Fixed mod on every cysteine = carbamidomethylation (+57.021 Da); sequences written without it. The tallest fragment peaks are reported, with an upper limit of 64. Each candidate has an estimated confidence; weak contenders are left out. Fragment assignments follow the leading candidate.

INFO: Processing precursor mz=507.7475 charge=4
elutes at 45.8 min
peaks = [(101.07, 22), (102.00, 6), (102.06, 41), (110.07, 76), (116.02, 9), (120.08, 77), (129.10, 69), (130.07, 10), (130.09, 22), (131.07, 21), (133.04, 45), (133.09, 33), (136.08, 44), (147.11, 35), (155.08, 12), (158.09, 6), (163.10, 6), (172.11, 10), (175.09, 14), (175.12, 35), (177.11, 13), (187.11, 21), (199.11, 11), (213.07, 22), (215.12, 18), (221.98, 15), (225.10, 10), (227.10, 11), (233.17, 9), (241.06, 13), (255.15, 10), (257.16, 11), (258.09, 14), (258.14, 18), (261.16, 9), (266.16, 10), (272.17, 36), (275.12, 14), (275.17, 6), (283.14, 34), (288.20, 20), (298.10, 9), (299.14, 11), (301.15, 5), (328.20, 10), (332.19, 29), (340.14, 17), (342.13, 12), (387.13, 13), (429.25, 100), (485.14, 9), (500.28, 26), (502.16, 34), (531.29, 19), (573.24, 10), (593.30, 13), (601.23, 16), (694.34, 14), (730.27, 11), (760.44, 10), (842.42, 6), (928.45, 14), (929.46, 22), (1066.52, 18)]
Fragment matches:
imm Q	101.07
imm E	102.06
imm H	110.07
imm F	120.08
y1-18	129.10
y1-17	130.09
a1	133.04
y1	147.11
internal PG	155.08
internal PE-28	199.11
y4^2+	215.12
internal PE	227.10
internal FI-28	233.17
y2-18	257.16
b2	258.09
y2-17	258.14
internal FI	261.16
internal HK	266.16
y2	275.17
internal PGQ	283.14
internal CH	298.10
y3	332.19
internal PED	342.13
b3	387.13
y4	429.25
y5	500.28
b4	502.16
b5	601.23
b6	730.27
y7	760.44
Candidate: CPEDVELCHKFIAPGQK (near certain, 99%)
Mods: only the fixed ones
Elemental formula: C88H138N24O27S2
Calculated monoisotopic mass: 2026.9605 Da
Mass error: +0.2 ppm
Intensity explained: 60%
Bonds covered: 11 of 16
Protein match: Asparaginyl-tRNA synthetase (NARS2, Q96I59)
Species: Homo sapiens
Precursor neutral mass: 2026.961 Da

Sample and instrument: The analysed material came from Homo sapiens. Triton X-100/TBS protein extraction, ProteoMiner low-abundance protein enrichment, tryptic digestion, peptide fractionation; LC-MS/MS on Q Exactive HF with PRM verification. The protease here was trypsin. Fragmentation method: HCD.